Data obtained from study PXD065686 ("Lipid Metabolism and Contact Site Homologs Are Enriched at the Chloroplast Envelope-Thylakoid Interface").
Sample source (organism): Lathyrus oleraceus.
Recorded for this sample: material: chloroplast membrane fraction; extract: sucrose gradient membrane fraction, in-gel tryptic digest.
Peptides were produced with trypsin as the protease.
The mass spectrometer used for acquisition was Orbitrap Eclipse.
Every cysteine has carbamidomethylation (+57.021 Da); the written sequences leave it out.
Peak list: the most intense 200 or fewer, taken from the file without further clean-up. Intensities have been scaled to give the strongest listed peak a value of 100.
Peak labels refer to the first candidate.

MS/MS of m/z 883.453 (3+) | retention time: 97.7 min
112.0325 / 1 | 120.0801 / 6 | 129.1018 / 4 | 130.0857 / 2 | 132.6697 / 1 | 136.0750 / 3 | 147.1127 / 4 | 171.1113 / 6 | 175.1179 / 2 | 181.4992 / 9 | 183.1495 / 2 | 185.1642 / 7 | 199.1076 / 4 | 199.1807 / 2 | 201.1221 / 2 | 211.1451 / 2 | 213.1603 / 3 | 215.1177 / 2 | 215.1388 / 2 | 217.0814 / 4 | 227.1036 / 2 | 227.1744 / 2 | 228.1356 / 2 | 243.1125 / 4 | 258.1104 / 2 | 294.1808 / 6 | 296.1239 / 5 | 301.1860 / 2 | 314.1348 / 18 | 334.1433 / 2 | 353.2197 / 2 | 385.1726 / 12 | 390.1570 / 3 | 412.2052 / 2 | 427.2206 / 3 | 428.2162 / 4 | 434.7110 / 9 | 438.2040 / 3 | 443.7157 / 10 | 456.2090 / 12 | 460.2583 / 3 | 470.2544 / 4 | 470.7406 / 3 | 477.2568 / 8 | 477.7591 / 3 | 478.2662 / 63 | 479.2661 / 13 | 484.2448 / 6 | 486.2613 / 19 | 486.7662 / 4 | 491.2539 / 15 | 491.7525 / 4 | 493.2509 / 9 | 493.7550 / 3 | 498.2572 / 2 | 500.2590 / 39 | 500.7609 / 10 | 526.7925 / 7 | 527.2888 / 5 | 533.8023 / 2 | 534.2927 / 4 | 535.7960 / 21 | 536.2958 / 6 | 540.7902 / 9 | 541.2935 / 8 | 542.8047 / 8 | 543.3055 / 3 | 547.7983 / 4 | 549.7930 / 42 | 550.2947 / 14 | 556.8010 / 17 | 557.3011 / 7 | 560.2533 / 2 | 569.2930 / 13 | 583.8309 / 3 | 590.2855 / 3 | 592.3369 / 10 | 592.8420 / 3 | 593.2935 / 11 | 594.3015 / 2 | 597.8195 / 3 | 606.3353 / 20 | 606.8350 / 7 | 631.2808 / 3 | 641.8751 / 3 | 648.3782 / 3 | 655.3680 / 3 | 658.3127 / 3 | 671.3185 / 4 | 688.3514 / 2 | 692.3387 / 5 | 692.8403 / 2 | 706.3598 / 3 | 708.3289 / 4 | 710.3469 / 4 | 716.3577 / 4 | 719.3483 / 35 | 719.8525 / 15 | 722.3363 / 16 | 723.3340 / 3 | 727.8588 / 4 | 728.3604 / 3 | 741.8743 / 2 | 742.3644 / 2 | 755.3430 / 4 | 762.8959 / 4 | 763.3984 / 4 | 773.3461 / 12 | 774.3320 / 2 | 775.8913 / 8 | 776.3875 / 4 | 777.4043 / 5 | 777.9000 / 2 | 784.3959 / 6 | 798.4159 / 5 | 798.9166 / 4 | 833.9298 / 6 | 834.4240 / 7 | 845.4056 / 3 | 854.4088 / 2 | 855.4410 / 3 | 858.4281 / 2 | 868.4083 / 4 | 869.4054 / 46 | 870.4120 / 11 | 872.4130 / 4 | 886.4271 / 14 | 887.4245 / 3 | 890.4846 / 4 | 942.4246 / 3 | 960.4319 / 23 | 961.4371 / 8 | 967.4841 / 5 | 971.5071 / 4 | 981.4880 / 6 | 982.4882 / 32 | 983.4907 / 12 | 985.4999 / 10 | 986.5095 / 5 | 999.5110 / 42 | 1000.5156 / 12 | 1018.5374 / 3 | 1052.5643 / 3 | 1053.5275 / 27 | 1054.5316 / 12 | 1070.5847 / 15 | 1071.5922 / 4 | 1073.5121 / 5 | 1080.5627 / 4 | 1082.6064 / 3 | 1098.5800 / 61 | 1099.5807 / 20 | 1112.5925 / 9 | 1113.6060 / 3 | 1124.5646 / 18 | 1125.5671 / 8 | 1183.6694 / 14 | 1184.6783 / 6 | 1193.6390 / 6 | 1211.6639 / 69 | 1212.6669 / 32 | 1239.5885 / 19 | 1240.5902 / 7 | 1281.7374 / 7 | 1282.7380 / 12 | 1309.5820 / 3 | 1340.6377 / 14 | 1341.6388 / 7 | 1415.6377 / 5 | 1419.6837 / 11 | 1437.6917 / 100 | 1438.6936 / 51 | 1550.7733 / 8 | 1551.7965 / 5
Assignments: 147.1127 y1 +K, 294.1808 y2 +F, 478.2662 y4 +PS, 593.2935 y5 +D, 722.3363 y6 +E, 869.4054 y7 +F, 982.4882 y8 +L, 1053.5275 y9 +A, 1124.5646 y10 +A, 1239.5885 y11 +D, 1340.6377 y12 +T, 1437.6917 y13 +P, 719.3483 y13++, 1550.7733 y14 +L, 775.8913 y14++, 658.3127 b5, 773.3461 b6 +D, 886.4271 b7 +L, 443.7157 b7++, 999.5110 b8 +L, 500.2590 b8++, 1098.5800 b9 +V, 549.7930 b9++, 1211.6639 b10 +L, 606.3353 b10++, 762.8959 b13++ +PTD, 798.4159 b14++ +A, 833.9298 b15++ +A, 890.4846 b16++ +L, 129.1018 y1-H2O, 130.0857 y1-NH3, 460.2583 y4-H2O, 1419.6837 y13-H2O, 710.3469 y13-H2O++, 868.4083 b7-H2O, 434.7110 b7-H2O++, 491.2539 b8-H2O++, 1080.5627 b9-H2O, 540.7902 b9-H2O++, 597.8195 b10-NH3++, 858.4281 a7, 1070.5847 a9, 1183.6694 a10, 171.1113 int PT-CO, 183.1495 int LP-CO, 185.1642 int LV-CO, 199.1076 int PT, 199.1807 int LL-CO, 211.1451 int LP, 213.1603 int LV, 217.0814 int TD, 227.1744 int LL, 258.1104 int DAA, 296.1239 int PTD-H2O, 314.1348 int PTD, 385.1726 int PTDA, 427.2206 int LPTD, 456.2090 int PTDAA, 569.2930 int PTDAAL, 120.0801 imm F, 479.2661 y4 iso1, 491.7525 b8-H2O++ iso1, 500.7609 b8++ iso1, 541.2935 b9-H2O++ iso1, 550.2947 b9++ iso1, 594.3015 y5 iso1, 606.8350 b10++ iso1, 719.8525 y13++ iso1, 723.3340 y6 iso1, 763.3984 b13++ iso1, 776.3875 y14++ iso1, 798.9166 b14++ iso1, 834.4240 b15++ iso1, 870.4120 y7 iso1, 887.4245 b7 iso1, 983.4907 y8 iso1, 1000.5156 b8 iso1, 1054.5316 y9 iso1, 1071.5922 a9 iso1, 1099.5807 b9 iso1, 1125.5671 y10 iso1, 1184.6783 a10 iso1, 1212.6669 b10 iso1, 1240.5902 y11 iso1, 1341.6388 y12 iso1, 1438.6936 y13 iso1
Call: EKRDEDLLVLPTDAALFEDPSFK (very strong, 99%)
Modifications: none | Monoisotopic mass: 2647.3381 Da | Share of listed intensity explained: 74% | Bonds covered: 17 of 22 | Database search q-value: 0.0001 | Observed mass: 2647.337 Da